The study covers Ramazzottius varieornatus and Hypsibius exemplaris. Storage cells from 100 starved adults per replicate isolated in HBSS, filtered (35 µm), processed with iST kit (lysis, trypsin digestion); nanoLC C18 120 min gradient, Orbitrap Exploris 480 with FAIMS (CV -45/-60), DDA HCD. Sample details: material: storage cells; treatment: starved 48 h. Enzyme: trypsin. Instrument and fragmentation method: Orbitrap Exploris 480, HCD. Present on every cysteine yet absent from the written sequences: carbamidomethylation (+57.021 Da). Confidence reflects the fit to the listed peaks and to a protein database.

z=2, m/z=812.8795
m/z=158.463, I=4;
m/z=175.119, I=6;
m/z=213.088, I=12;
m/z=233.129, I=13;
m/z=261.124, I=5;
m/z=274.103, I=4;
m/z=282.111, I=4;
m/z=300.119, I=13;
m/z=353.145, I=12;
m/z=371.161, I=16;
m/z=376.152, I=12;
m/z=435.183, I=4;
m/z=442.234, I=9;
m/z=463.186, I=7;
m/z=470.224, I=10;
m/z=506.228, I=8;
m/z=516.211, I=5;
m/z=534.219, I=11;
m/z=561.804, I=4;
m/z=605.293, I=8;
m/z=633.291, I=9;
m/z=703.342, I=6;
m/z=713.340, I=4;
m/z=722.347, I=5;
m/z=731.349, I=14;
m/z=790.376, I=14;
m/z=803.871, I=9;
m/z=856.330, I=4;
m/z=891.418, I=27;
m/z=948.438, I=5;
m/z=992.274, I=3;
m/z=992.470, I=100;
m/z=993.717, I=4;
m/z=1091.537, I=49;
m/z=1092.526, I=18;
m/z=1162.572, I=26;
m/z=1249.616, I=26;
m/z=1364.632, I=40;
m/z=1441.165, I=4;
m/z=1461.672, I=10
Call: YPDSAVTTSTYTYR (99%)
Formula: C72H105N17O26 | Calculated monoisotopic mass: 1623.7417 Da | Intensity explained: 83% | Cleavages seen: 10 of 13 | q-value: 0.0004 | Source protein: Uncharacterized protein (BV898_10243, A0A1W0WKD1) | Location: 848-861 | Species: Hypsibius exemplaris | Order not shown by the fragments: T10-Y13
Assignments: 175.119 y1, 213.088 internal PD, 233.129 a2, 261.124 b2, 274.103 internal DSA, 282.111 internal PDS-H2O, 300.119 internal PDS, 376.152 b3, 463.186 b4, 470.224 internal PDSAV, 506.228 a5, 516.211 b5-H2O, 534.219 b5, 605.293 a6, 633.291 b6, 703.342 y5, 722.347 y13-H2O(2+), 731.349 y13(2+), 790.376 y6, 803.871 precursor-H2O(2+), 891.418 y7, 992.470 y8, 1091.537 y9, 1162.572 y10, 1249.616 y11, 1364.632 y12, 1461.672 y13